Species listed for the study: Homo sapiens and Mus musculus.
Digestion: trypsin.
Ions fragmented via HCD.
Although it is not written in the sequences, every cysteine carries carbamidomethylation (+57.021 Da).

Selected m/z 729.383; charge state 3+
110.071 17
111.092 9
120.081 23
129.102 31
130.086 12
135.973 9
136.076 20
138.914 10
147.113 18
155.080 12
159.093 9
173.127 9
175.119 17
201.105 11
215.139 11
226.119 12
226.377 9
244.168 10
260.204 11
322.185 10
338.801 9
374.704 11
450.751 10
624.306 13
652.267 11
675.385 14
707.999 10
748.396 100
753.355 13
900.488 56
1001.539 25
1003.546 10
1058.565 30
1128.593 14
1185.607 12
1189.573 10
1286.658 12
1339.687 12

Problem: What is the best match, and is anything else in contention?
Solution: {"LLREYPQPMGPGVPSLEFR": 0.99}

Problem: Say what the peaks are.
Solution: immonium F at 120.081, immonium Y at 136.076, internal GP at 155.080, y1 at 175.119, y3 2+ at 226.119, y2 at 322.185, y6 2+ at 374.704, b7 2+ at 450.751, b5 at 675.385, y6 at 748.396, b7 at 900.488, y9 at 1001.539, y10 at 1058.565, b9 at 1128.593, b10 at 1185.607, y12 at 1286.658, b12 at 1339.687

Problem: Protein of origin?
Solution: SH3 and multiple ankyrin repeat domains 2 (Shank2, D3Z5K8, Mus musculus), residues 121 to 139.